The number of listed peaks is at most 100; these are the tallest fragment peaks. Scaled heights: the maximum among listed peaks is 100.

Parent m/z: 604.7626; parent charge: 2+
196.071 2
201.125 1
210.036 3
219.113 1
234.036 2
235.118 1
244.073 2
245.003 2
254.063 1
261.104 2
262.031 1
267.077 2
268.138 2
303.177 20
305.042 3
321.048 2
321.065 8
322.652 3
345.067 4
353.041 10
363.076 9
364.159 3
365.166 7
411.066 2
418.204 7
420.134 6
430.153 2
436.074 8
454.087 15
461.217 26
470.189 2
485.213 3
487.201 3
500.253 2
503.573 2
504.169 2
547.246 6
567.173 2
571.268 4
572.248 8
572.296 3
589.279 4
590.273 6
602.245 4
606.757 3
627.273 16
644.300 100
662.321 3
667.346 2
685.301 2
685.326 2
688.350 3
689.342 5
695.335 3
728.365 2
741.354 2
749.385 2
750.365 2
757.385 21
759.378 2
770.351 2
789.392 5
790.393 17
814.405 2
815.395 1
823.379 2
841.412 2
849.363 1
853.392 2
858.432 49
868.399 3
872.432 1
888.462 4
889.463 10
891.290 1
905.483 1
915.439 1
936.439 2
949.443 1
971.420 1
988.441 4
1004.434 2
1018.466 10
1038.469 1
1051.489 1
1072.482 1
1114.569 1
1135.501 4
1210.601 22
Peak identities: 321.07 is b2, 364.16 is y3, 420.13 is b3, 461.22 is y4, 572.25 is y5-NH3, 589.28 is y5, 602.25 is b5-H2O, 688.35 is y6, 789.39 is y7, 888.46 is y8
First choice: C[Carbamidomethyl]C[Carbamidomethyl]VTVQPC[Carbamidomethyl]GK, 0.90
Elemental formula: C47H81N15O16S3
Monoisotopic mass: 1207.5148 Da
Intensity explained: 13%
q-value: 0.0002

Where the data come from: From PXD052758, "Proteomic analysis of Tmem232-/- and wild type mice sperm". Source species: Mus musculus. Conditions of this sample: material: sperm from caudal epididymis; time: 8 weeks old; multiplexed genotypes: Tmem232 knockout and wild type. Proteolytic enzyme: trypsin. Instrument: timsTOF Pro. Processing: isotope clusters collapsed and converted to charge 1; other peaks left as measured.